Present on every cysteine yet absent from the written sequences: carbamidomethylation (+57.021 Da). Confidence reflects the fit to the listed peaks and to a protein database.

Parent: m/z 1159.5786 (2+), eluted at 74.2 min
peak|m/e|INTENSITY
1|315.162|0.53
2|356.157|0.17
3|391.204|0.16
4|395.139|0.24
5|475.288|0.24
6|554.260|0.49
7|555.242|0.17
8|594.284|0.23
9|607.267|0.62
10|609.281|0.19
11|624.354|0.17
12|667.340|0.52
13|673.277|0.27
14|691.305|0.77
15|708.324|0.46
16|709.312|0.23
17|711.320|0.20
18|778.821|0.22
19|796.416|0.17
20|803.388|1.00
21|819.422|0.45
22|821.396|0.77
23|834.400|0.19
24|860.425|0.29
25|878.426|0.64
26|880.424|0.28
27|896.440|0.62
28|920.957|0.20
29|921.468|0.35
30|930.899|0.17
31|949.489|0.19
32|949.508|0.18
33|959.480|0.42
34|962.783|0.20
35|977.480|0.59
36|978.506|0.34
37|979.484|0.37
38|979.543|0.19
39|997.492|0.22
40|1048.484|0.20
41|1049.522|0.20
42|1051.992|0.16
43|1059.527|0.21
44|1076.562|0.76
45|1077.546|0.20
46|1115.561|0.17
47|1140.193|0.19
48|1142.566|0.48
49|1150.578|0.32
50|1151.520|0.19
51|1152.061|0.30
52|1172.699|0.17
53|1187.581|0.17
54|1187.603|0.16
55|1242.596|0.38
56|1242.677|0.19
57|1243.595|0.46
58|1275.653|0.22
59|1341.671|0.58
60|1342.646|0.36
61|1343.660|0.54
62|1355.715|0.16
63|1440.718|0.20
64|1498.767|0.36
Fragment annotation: y4 at 554.260 | y5 +L at 667.340 | y7 +TQ at 896.440 | y8 +T at 997.492 | y11 +GST at 1242.596 | y12 +V at 1341.671 | y13 +V at 1440.718 | y17++ at 920.957 | b3 +SNL at 315.162 | b5 +YE at 607.267 | b6 +T at 708.324 | b7 +L at 821.396 | b8 +G at 878.426 | b9 +V at 977.480 | b10 +V at 1076.562 | y8-H2O at 979.484 | b6-NH3 at 691.305 | b7-H2O at 803.388 | b8-H2O at 860.425 | b9-H2O at 959.480 | b10-NH3 at 1059.527 | b11-H2O at 1115.561 | a9 at 949.489 | prec-H2O++ at 1150.578 | y11 isotope at 1243.595
Ranked matches:
1. SNLYETLGVVGSTTTQLYTDR: 99%
Formula: C100H160N26O37 | Share of listed intensity explained: 56% | Bond coverage: 12 of 20 | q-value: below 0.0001 | Protein match: Transforming growth factor-beta-induced protein ig-h3 (TGFBI, Q15582) | Protein positions: 104-124 | Measured neutral mass: 2317.143 Da | Order taken from the database: S1-L3, G11-T13, T15-Q16, Y18-R21

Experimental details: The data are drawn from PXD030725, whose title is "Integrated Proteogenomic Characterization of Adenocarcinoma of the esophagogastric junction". The material is from Homo sapiens. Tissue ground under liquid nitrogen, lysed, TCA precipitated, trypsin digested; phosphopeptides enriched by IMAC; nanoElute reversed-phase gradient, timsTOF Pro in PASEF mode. Sample conditions: material: esophagogastric junction tissue. The sample was digested using trypsin.